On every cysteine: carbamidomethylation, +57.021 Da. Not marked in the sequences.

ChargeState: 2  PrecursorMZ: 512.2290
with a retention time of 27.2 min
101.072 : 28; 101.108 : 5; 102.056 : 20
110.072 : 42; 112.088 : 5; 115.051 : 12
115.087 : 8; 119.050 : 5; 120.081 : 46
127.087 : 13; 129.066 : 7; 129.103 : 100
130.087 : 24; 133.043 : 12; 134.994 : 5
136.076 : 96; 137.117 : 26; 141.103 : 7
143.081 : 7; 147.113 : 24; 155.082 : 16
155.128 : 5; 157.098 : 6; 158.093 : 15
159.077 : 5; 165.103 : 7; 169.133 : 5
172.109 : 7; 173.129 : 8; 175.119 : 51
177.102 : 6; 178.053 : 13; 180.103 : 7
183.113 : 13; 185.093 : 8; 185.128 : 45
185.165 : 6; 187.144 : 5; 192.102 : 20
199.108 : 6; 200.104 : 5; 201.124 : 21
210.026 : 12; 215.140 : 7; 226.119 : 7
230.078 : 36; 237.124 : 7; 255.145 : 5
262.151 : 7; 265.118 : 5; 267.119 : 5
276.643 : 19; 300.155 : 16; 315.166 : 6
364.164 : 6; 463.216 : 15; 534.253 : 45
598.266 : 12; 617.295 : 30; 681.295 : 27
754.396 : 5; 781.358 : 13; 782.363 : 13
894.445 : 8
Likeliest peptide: GGDLM(ox)AYDR(+10) (99%)
Modifications: oxidation on M5 and a heavy SILAC label on R9 | Elemental formula: C35[13C]6H64N8[15N]4O16S | Precursor error: +6.6 ppm | Bonds covered: 7 of 8 | Protein: Heterogeneous nuclear ribonucleoprotein K (HNRNPK, P61978) | Location: 317-325
Annotated peaks: 115.051 b2 | 136.076 immonium Y | 185.128 y1 | 230.078 b3 | 300.155 y2 | 463.216 y3 | 534.253 y4 | 617.295 y5-CH4SO | 681.295 y5

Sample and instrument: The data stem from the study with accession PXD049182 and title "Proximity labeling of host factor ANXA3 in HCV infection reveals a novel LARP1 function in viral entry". Sample details: organism: Homo sapiens; hepatitis C virus; strain: Huh7.5; material: cell lysate streptavidin pull-down; extract: biotinylated proteins, streptavidin enrichment, in-gel trypsin digest. Digestion was done with trypsin. The peptide ions were fragmented by HCD; the mass spectrometer was Q Exactive.